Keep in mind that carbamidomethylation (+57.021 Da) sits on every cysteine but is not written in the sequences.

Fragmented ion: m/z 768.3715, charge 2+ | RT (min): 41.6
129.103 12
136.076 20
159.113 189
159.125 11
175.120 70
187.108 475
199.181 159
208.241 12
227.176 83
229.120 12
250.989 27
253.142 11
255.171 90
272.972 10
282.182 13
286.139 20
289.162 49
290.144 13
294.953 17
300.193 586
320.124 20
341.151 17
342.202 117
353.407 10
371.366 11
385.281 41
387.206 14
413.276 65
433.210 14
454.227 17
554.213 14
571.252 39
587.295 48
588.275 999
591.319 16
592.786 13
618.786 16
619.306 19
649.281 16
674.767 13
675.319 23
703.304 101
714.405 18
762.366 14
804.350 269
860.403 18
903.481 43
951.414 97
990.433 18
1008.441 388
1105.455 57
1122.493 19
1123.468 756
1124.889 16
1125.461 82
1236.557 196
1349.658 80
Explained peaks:
a_2	159.113
y_1	175.120
b_2	187.108
LI-CO internal	199.181
LI internal	227.176
ID internal	229.120
b_3-H2O	282.182
IDG internal	286.139
y_2	289.162
b_3	300.193
DGF internal	320.124
LID internal	342.202
a_4	385.281
b_4	413.276
IDGF internal	433.210
y_5-NH3	571.252
y_5	588.275
y_11 2+	618.786
y_12 2+	675.319
y_6	703.304
y_7	804.350
y_8	951.414
y_9-H2O	990.433
y_9	1008.441
y_10-H2O	1105.455
y_10	1123.468
y_11	1236.557
Possible identities:
1. SVLIDGFTDPSN(+0.98)NR	possible, 60%
2. SVLIDGFTDPSNN(+0.98)R	unlikely, 35%
Localization is not certain.
Protein: Mothers against decapentaplegic homolog 9 (SMAD9, O15198)
Protein's organism: Homo sapiens
Measured neutral mass: 1534.728 Da

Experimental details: Organism of origin: Homo sapiens. Digestion: trypsin. Peptide fragmentation: HCD.